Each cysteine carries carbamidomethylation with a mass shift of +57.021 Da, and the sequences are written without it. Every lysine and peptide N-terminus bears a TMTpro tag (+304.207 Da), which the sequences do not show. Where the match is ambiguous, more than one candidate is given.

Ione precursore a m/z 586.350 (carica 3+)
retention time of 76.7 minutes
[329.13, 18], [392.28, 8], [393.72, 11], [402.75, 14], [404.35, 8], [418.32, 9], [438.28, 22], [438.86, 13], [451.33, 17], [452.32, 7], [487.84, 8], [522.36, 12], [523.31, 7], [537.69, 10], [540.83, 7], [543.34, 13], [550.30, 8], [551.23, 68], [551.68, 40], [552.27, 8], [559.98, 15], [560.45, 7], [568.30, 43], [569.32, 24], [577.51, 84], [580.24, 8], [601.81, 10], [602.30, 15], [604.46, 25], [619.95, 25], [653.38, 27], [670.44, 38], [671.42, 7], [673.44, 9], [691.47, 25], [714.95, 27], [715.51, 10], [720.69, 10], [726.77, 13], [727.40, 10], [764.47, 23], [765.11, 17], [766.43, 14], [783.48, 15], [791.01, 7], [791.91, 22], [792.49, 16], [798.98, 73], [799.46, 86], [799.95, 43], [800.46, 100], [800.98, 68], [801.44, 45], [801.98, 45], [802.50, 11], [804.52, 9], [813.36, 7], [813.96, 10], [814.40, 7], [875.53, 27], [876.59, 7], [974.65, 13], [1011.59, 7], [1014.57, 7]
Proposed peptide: LADSIAVLGGARPGR
How sure: near certain, 99%
Next best: none
Molecular formula: C70[13C]7H134N22[15N]2O22
Matched intensity: 25%
Bond coverage: 7 of 14
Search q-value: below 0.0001
Measured neutral mass: 1756.028 Da
Order taken from the database: A2-D3, L8-R12, P13-R15
Matched peaks:
| m/z | ion |
|---|---|
| 577.51 | y12++ |
| 670.44 | y7+ or y14++ |
| 653.38 | y7-NH3+ |
| 714.95 | b12++ |
| 875.53 | b6+ |
| 691.47 | b4+ |
| 604.46 | b3+ |
| 329.13 | y3+ |
| 783.48 | y8+ |
| 974.65 | b7+ |
| 418.32 | b1+ |
| 673.44 | b4-H2O+ |
| 804.52 | b5+ |
| 392.28 | y8++ |
| 487.84 | b7++ |
| 876.59 | b6+ 13C |

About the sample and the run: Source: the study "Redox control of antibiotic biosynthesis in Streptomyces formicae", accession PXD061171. Taxon: Streptomyces formicae. The sample: material: whole-cell biomass; medium: SFM agar; time: 5 days growth. enzyme=trypsin. Run on Orbitrap Eclipse, fragmented with CID. MS2 resolution: low (0.5 m/z tolerance).